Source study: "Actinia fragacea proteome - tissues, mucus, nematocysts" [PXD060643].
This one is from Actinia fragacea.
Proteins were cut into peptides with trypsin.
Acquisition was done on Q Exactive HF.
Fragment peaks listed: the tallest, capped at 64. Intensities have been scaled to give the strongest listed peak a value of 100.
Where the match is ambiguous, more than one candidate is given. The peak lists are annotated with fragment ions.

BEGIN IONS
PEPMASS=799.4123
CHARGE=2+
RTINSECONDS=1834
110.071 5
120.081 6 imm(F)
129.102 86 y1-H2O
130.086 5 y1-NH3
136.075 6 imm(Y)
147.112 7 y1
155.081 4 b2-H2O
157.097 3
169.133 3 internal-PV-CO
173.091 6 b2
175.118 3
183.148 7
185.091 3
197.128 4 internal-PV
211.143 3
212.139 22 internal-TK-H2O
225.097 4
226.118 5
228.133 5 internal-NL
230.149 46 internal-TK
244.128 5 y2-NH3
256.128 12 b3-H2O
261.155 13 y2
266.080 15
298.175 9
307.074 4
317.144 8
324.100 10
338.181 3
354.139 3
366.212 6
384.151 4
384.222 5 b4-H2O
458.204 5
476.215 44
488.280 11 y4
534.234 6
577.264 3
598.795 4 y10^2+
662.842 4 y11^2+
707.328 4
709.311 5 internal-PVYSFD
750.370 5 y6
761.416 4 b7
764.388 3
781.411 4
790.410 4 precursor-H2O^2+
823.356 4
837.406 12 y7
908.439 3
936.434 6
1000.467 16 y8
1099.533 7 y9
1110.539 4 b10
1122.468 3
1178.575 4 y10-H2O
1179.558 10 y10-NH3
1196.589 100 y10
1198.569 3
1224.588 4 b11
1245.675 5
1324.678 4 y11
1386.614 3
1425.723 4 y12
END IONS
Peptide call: ATTKPVYSFDNLNK
ID confidence: 0.99
Lower-ranked matches: none in contention
Modified residues: none | Calculated mass: 1596.8148 Da | Intensity explained: 69% | Cleavages seen: 11 of 13 | Protein: ATP synthase subunit gamma (LOC116297776, A0A6P8IB12) | Neutral mass: 1596.810 Da | Order not shown by the fragments: A1-T2, F9-D10